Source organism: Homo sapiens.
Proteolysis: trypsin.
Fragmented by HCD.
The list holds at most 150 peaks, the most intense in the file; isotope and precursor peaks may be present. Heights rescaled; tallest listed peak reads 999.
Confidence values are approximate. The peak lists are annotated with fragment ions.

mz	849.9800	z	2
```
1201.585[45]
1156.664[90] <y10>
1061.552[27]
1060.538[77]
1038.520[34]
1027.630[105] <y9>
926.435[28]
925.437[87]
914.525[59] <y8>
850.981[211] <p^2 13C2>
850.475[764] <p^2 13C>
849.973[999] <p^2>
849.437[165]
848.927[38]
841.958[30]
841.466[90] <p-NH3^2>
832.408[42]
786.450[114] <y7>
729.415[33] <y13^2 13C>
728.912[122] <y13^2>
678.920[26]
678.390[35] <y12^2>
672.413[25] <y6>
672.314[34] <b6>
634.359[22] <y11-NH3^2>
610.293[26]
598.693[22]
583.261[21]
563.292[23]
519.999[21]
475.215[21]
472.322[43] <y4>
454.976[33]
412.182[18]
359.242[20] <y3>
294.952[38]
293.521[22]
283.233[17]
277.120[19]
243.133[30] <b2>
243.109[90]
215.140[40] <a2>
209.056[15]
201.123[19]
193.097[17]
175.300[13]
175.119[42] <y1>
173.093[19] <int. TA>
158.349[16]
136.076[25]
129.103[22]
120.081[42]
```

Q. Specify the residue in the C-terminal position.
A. R, arginine.

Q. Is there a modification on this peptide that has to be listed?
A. No, nothing to report.

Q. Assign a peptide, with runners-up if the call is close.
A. IETAQELKNAEIALR [probable]

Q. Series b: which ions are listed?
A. b2 and b6.